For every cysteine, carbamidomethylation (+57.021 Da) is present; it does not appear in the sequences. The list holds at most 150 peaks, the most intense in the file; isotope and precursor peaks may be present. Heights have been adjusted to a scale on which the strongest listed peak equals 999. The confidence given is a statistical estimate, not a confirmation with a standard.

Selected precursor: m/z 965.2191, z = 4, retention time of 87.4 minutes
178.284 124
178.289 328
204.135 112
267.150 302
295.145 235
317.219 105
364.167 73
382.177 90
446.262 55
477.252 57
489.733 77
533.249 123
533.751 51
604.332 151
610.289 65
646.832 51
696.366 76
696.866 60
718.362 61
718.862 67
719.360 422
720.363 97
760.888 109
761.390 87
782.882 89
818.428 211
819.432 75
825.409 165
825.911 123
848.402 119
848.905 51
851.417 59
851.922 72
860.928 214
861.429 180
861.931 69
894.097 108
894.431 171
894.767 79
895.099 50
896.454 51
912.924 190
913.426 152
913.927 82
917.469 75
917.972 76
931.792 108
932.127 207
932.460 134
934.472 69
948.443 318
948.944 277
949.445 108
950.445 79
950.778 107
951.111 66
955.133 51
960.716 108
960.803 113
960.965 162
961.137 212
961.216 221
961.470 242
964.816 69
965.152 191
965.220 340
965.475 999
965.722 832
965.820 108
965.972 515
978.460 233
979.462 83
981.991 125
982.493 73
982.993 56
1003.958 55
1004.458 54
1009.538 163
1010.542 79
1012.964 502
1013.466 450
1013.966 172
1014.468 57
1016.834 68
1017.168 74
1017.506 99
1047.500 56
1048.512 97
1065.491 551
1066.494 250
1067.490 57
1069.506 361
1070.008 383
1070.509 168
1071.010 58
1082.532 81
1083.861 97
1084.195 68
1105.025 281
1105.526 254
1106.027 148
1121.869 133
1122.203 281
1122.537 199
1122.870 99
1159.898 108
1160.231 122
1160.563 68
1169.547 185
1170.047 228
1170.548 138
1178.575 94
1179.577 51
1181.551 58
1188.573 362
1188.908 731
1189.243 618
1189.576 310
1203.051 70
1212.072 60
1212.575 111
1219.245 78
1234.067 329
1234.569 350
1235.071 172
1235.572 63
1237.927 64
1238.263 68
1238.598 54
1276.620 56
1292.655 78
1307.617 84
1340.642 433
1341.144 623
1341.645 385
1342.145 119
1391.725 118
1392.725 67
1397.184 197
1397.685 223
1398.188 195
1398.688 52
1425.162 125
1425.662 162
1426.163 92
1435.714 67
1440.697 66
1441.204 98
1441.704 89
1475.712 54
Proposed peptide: FFSIDGTKLPDAVEEAIEAEMEKEISCVDSAELGK
Assignment confidence: 99%
Runners-up: nothing close
Monoisotopic mass: 3856.8275 Da | Intensity explained: 90% | Taxon: Escherichia coli
Fragment matches:
204.135 y2
317.219 y3
446.262 y4
604.332 y6
719.360 y7
818.428 y8
978.460 y9
489.733 y9²⁺
1065.491 y10
533.249 y10²⁺
1178.575 y11
1307.617 y12
1435.714 y13
718.362 y13²⁺
782.882 y14²⁺
848.402 y15²⁺
912.924 y16²⁺
948.443 y17²⁺
1012.964 y18²⁺
1069.506 y19²⁺
1105.025 y20²⁺
1169.547 y21²⁺
1234.067 y22²⁺
1425.162 y26²⁺
1121.869 y31³⁺
1188.573 y33³⁺
295.145 b2
382.177 b3
610.289 b5
896.454 b8
1009.538 b9
1292.655 b12
646.832 b12²⁺
1391.725 b13
696.366 b13²⁺
760.888 b14²⁺
825.409 b15²⁺
860.928 b16²⁺
917.469 b17²⁺
981.991 b18²⁺
1212.072 b22²⁺
1340.642 b24²⁺
894.097 b24³⁺
1397.184 b25²⁺
931.792 b25³⁺
1440.697 b26²⁺
960.803 b26³⁺
1237.927 b34³⁺
1003.958 y18-H2O²⁺
364.167 b3-H2O
477.252 b4-H2O
851.922 b16-H2O²⁺
267.150 a2
960.716 precursor-H2O⁴⁺
960.965 precursor-NH3⁴⁺
965.220 precursor⁴⁺
533.751 y10²⁺+i
696.866 b13²⁺+i
718.862 y13²⁺+i
720.363 y7+i
761.390 b14²⁺+i
819.432 y8+i
825.911 b15²⁺+i
848.905 y15²⁺+i
861.429 b16²⁺+i
861.931 b16²⁺+2i
894.431 b24³⁺+i
894.767 b24³⁺+2i
895.099 b24³⁺+3i
913.426 y16²⁺+i
913.927 y16²⁺+2i
917.972 b17²⁺+i
932.127 b25³⁺+i
932.460 b25³⁺+2i
948.944 y17²⁺+i
949.445 y17²⁺+2i
961.137 b26³⁺+i
961.216 precursor-NH3⁴⁺+i
961.470 precursor-NH3⁴⁺+2i
965.475 precursor⁴⁺+i
965.722 precursor⁴⁺+2i
965.972 precursor⁴⁺+3i
979.462 y9+i
982.493 b18²⁺+i
982.993 b18²⁺+2i
1004.458 y18-H2O²⁺+i
1010.542 b9+i
1013.466 y18²⁺+i
1013.966 y18²⁺+2i
1014.468 y18²⁺+3i
1066.494 y10+i
1067.490 y10+2i
1070.008 y19²⁺+i
1070.509 y19²⁺+2i
1071.010 y19²⁺+3i
1105.526 y20²⁺+i
1106.027 y20²⁺+2i
1122.203 y31³⁺+i
1122.537 y31³⁺+2i
1122.870 y31³⁺+3i
1170.047 y21²⁺+i
1170.548 y21²⁺+2i
1179.577 y11+i
1188.908 y33³⁺+i
1189.243 y33³⁺+2i
1189.576 y33³⁺+3i
1212.575 b22²⁺+i
1234.569 y22²⁺+i
1235.071 y22²⁺+2i
1235.572 y22²⁺+3i
1238.263 b34³⁺+i
1238.598 b34³⁺+2i
1341.144 b24²⁺+i
1341.645 b24²⁺+2i
1342.145 b24²⁺+3i
1392.725 b13+i
1397.685 b25²⁺+i
1398.188 b25²⁺+2i
1398.688 b25²⁺+3i
1425.662 y26²⁺+i
1426.163 y26²⁺+2i
1441.204 b26²⁺+i
1441.704 b26²⁺+2i

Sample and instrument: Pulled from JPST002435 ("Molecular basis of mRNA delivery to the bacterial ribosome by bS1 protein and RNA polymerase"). Source species: Escherichia coli. Experimental condition: fraction: peptide SEC fraction 5. The proteins were cleaved with trypsin. The spectra come from Orbitrap Fusion Lumos, and fragmentation was by HCD.